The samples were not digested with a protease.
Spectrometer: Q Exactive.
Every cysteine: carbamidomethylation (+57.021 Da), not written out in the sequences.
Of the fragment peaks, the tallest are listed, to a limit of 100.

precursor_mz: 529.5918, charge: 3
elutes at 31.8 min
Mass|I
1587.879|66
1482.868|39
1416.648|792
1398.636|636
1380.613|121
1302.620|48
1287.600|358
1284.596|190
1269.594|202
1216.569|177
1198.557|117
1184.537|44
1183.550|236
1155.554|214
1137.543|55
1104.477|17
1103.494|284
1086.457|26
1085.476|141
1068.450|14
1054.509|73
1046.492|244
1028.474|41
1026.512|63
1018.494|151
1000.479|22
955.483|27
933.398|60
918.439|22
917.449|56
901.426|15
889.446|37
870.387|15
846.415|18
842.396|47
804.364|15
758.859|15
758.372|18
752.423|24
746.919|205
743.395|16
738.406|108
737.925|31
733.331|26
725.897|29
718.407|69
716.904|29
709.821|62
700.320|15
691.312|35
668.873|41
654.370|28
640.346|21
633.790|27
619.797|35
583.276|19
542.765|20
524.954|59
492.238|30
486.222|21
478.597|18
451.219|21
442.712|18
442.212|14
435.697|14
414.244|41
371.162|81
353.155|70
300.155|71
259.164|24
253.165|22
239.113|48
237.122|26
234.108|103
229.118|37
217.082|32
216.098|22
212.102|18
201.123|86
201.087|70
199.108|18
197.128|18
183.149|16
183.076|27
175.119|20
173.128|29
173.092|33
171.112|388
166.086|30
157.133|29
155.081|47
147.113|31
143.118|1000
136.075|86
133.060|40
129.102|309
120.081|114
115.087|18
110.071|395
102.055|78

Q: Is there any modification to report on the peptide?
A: Negative.

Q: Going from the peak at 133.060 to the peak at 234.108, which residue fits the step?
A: The residue matching the gap of 101.048 is threonine (T), residue mass 101.048.

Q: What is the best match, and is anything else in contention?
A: AVEAISDRTCIHTN, probability 0.99

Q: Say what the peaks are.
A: 102.055 [imm. E], 110.071 [imm. H], 133.060 [y1], 143.118 [a2], 171.112 [b2], 173.092 [internal EA-CO], 173.128 [internal IS-CO], 183.076 [internal EA-H2O], 201.087 [internal EA], 201.123 [internal IS], 216.098 [y2-H2O], 217.082 [y2-NH3], 229.118 [internal VE], 234.108 [y2], 239.113 [internal HT], 300.155 [b3], 353.155 [y3-H2O], 371.162 [y3], 442.212 [y7-H2O++], 451.219 [y7++], 700.320 [y12-NH3++], 901.426 [y7], 1085.476 [y9-H2O], 1086.457 [y9-NH3], 1198.557 [y10-H2O], 1216.569 [y10], 1269.594 [y11-H2O], 1287.600 [y11], 1398.636 [y12-H2O], 1416.648 [y12]

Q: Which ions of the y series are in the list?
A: y1, y2, y3, y7, y10, y11 and y12.

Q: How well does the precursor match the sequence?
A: The mass error is +1.1 ppm, as the calculated m/z is 529.5912.

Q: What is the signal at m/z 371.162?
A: The signal at m/z 371.162 corresponds to y3, namely the last 3 residues (HTN), charge 1+.